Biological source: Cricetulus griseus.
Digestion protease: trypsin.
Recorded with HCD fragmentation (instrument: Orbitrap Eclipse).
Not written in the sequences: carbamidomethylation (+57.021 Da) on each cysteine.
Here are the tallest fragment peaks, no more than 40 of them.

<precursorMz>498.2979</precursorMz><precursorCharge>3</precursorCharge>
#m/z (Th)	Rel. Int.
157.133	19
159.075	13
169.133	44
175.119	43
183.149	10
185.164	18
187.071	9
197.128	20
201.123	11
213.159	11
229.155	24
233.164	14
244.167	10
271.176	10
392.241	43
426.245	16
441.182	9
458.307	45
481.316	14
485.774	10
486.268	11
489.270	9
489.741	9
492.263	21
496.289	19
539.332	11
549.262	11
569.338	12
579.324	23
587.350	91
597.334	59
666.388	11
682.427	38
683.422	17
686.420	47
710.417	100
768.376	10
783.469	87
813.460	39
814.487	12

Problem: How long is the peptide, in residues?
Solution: Number of residues: 13.

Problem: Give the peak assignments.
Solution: 175.119 y1+, 458.307 y4+, 587.350 y5+, 686.420 y6+, 783.469 y7+, 392.241 y7++, 496.289 b4+, 597.334 b5+, 710.417 b6+, 271.176 y2-NH3+, 569.338 y5-H2O+, 579.324 b5-H2O+, 682.427 a6+, 159.075 int EG-CO, 169.133 int PV-CO, 187.071 int EG, 197.128 int PV

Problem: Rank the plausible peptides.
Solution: RPLETLPVEGLIR (confidence 99%)